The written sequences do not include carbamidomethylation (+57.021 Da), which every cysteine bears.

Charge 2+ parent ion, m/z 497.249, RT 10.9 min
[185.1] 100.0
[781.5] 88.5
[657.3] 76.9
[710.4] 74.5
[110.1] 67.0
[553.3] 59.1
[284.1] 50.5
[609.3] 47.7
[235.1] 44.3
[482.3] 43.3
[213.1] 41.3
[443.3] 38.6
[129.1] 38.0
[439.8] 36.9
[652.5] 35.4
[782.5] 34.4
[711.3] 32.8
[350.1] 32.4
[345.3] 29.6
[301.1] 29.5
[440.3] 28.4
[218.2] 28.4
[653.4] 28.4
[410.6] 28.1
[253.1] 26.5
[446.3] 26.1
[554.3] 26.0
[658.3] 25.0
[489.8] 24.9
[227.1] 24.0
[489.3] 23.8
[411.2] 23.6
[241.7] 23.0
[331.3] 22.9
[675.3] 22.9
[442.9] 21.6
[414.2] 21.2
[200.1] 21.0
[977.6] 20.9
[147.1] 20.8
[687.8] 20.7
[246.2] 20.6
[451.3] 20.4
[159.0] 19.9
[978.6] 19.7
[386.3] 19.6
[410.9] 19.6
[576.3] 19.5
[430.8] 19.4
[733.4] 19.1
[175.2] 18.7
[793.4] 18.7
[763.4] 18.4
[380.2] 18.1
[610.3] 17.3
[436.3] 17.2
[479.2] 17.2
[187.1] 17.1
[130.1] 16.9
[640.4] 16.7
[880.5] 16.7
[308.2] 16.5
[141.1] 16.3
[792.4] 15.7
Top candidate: DPATYDIAK 0.99
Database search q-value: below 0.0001
Residues the ladder does not order: none
Marked peaks: 147.1: y1+, 218.2: y2+, 331.3: y3+, 446.3: y4+, 609.3: y5+, 710.4: y6+, 781.5: y7+, 439.8: y8++, 213.1: b2+, 284.1: b3+, 129.1: y1-H2O+, 200.1: y2-H2O+, 763.4: y7-H2O+, 185.1: a2+, 610.3: y5+ iso1, 711.3: y6+ iso1, 782.5: y7+ iso1

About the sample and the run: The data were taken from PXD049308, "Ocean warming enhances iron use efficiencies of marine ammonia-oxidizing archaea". Organism of origin: Nitrosopumilus maritimus SCM1. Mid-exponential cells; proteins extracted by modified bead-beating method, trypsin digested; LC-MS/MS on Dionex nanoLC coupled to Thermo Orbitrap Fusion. Conditions of this sample: strain: SCM1; material: whole cells; medium: trace metal clean medium with 1 mM ammonia. Digestion protease: trypsin. The instrument was Orbitrap Fusion. Fragment m/z values are accurate only to about 0.5.